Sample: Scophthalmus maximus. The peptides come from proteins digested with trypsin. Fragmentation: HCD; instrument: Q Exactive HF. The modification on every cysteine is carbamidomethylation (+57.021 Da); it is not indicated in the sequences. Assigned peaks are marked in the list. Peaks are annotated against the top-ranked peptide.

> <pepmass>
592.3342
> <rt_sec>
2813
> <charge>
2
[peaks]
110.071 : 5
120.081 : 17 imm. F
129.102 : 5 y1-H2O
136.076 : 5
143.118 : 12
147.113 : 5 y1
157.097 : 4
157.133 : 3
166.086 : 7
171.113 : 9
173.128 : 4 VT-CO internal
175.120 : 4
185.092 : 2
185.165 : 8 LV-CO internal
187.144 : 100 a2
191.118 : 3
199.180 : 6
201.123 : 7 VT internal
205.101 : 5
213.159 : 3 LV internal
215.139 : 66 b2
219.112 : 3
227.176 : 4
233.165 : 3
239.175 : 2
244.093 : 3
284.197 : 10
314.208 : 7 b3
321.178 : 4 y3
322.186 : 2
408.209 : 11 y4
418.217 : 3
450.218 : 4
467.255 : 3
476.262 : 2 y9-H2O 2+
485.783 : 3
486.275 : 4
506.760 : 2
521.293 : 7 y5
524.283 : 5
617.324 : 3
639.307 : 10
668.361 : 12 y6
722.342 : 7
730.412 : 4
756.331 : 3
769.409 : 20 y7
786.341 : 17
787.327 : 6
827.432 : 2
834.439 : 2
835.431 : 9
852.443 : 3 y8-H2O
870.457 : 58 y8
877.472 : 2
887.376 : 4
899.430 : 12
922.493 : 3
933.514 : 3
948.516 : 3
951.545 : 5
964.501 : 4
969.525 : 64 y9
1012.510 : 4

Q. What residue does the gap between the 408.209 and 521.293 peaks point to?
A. The distance between the peaks is 113.084, which fits the residue mass of leucine or isoleucine (L/I), 113.084.

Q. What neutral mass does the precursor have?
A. By the relation M = (m/z − 1.00728) × 2, M is 1182.654 Da.

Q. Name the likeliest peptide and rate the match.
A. TLVTTFLSSSK - almost certain, 99%
Probable co-eluting peptide: GLLLM(+15.99)DTTFR, charge 2, m/z 591.81; its peaks: b2 = 171.113, y1 = 175.120, b3 = 284.197, y2 = 322.186, y4 = 524.283, y5 = 639.307, y6 = 786.341, y7 = 899.430, y8 = 1012.510